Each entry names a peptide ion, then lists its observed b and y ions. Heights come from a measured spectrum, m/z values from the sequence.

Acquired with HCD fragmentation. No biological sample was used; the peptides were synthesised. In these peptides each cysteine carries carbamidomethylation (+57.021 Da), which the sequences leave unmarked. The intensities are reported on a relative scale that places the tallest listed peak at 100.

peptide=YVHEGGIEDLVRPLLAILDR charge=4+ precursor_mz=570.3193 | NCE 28
{175.119, 26} <y1>
{258.661, 14} <y4 2+>
{290.146, 16} <y2>
{294.179, 10} <y5 2+>
{400.198, 5} <b3>
{403.230, 82} <y3>
{443.209, 14} <b8 2+>
{500.722, 6} <b9 2+>
{516.314, 55} <y4>
{529.241, 5} <b4>
{533.840, 18} <y9 2+>
{583.374, 65} <y10 2+>
{587.351, 53} <y5>
{639.916, 25} <y11 2+>
{643.283, 34} <b6>
{684.849, 11} <b12 2+>
{697.430, 100} <y12 2+>
{700.435, 5} <y6>
{756.367, 37} <b7>
{761.951, 53} <y13 2+>
{789.917, 73} <b14 2+>
{846.459, 51} <b15 2+>
{881.978, 66} <b16 2+>
{885.410, 6} <b8>
{1000.437, 21} <b9>

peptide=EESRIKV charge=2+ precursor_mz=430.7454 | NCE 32
{118.086, 32} <y1>
{246.181, 24} <y2>
{259.092, 12} <b2>
{301.703, 12} <y5 2+>
{366.224, 7} <y6 2+>
{372.206, 80} <b6 2+>
{502.226, 29} <b4>
{515.366, 10} <y4>
{602.398, 100} <y5>
{615.310, 19} <b5>
{731.441, 41} <y6>
{743.405, 71} <b6>

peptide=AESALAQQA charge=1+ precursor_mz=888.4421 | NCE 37
{201.087, 100} <b2>
{218.114, 38} <y2>
{288.119, 64} <b3>
{359.156, 33} <b4>
{472.240, 19} <b5>
{543.277, 6} <b6>

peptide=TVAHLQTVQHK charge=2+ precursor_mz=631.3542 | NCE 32
{147.113, 32} <y1>
{201.123, 42} <b2>
{272.160, 11} <b3>
{284.172, 61} <y2>
{409.219, 49} <b4>
{412.230, 15} <y3>
{495.778, 77} <y8 2+>
{522.303, 46} <b5>
{531.296, 100} <y9 2+>
{558.301, 20} <b10 2+>
{580.830, 18} <y10 2+>
{612.346, 24} <y5>
{650.362, 22} <b6>
{740.405, 52} <y6>
{751.410, 12} <b7>
{850.478, 16} <b8>
{853.489, 74} <y7>
{978.537, 45} <b9>
{990.548, 28} <y8>
{1061.585, 29} <y9>

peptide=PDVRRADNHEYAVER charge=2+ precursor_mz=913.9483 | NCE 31
{175.119, 26} <y1>
{304.162, 1} <y2>
{468.257, 2} <b4>
{474.267, 1} <y4>
{637.330, 8} <y5>
{680.324, 3} <y11 2+>
{695.395, 2} <b6>
{758.374, 2} <y12 2+>
{807.908, 100} <y13 2+>
{810.422, 13} <b7>
{826.892, 15} <b14 2+>
{903.432, 3} <y7>
{924.465, 1} <b8>
{1017.475, 20} <y8>
{1132.502, 3} <y9>
{1190.566, 3} <b10>
{1203.539, 3} <y10>
{1359.640, 2} <y11>
{1652.778, 5} <b14>

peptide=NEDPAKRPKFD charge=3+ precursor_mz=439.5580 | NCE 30
{134.045, 5} <y1>
{244.093, 7} <b2>
{281.113, 8} <y2>
{331.685, 2} <y5 2+>
{359.120, 2} <b3>
{395.732, 2} <y6 2+>
{431.251, 5} <y7 2+>
{479.777, 100} <y8 2+>
{506.261, 8} <y4>
{537.291, 35} <y9 2+>
{601.812, 17} <y10 2+>
{662.362, 6} <y5>
{790.457, 5} <y6>
{861.494, 5} <y7>

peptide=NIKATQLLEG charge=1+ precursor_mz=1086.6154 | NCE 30
{228.134, 45} <b2>
{356.229, 20} <b3>
{427.266, 100} <b4>
{528.314, 48} <b5>
{656.373, 44} <b6>
{769.457, 55} <b7>
{859.488, 33} <y8>
{882.541, 51} <b8>
{1011.583, 32} <b9>

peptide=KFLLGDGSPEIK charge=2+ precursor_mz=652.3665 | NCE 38
{147.113, 48} <y1>
{260.197, 59} <y2>
{276.171, 20} <b2>
{389.255, 30} <b3>
{486.292, 100} <y4>
{502.339, 15} <b4>
{559.360, 6} <b5>
{573.324, 15} <y5>
{630.346, 54} <y6>
{674.387, 11} <b6>
{731.409, 4} <b7>
{745.373, 31} <y7>
{802.394, 87} <y8>
{818.441, 22} <b8>
{915.493, 41} <b9>
{1028.562, 31} <y10>
{1044.536, 24} <b10>
{1157.620, 4} <b11>
{1175.631, 13} <y11>

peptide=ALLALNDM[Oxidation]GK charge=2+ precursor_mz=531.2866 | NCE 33
{147.113, 4} <y1>
{185.128, 100} <b2>
{204.134, 5} <y2>
{298.213, 37} <b3>
{347.165, 3} <y6 2+>
{351.170, 16} <y3>
{369.250, 12} <b4>
{439.226, 4} <y8 2+>
{466.197, 18} <y4>
{580.240, 45} <y5>
{693.324, 75} <y6>
{764.361, 99} <y7>
{877.445, 56} <y8>

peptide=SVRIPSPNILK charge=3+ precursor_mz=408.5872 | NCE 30
{147.113, 28} <y1>
{172.108, 7} <b3 2+>
{187.108, 17} <b2>
{228.650, 5} <b4 2+>
{260.197, 31} <y2>
{277.176, 28} <b5 2+>
{292.692, 37} <y5 2+>
{320.692, 6} <b6 2+>
{343.209, 67} <b3>
{369.219, 3} <b7 2+>
{373.281, 18} <y3>
{384.734, 4} <y7 2+>
{456.293, 100} <b4>
{487.324, 29} <y4>
{519.327, 23} <y9 2+>
{553.346, 3} <b5>
{568.861, 4} <y10 2+>
{584.377, 99} <y5>
{640.378, 42} <b6>
{671.409, 17} <y6>
{768.461, 8} <y7>
{851.473, 7} <b8>
{964.557, 1} <b9>

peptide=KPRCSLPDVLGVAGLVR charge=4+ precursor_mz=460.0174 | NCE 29
{175.119, 10} <y1>
{194.139, 1} <y3 2+>
{258.169, 9} <y5 2+>
{274.187, 13} <y2>
{307.703, 2} <y6 2+>
{371.705, 4} <b6 2+>
{387.271, 12} <y3>
{408.557, 1} <b11 3+>
{420.231, 1} <b7 2+>
{444.293, 92} <y4>
{477.745, 49} <b8 2+>
{515.330, 99} <y5>
{527.279, 88} <b9 2+>
{570.322, 3} <y16 3+>
{583.821, 17} <b10 2+>
{612.332, 100} <b11 2+>
{614.398, 8} <y6>
{661.866, 25} <b12 2+>
{671.420, 45} <y7>
{697.385, 1} <b13 2+>
{725.895, 2} <b14 2+>
{742.403, 6} <b6>
{784.504, 2} <y8>
{954.483, 3} <b8>
{1053.551, 3} <b9>
{1223.656, 1} <b11>

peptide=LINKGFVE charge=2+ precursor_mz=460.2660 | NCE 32
{148.060, 79} <y1>
{227.175, 28} <b2>
{247.129, 23} <y2>
{341.218, 6} <b3>
{394.197, 3} <y3>
{451.219, 2} <y4>
{469.313, 6} <b4>
{526.335, 10} <b5>
{579.314, 24} <y5>
{673.403, 40} <b6>
{693.357, 100} <y6>
{772.472, 8} <b7>
{806.441, 29} <y7>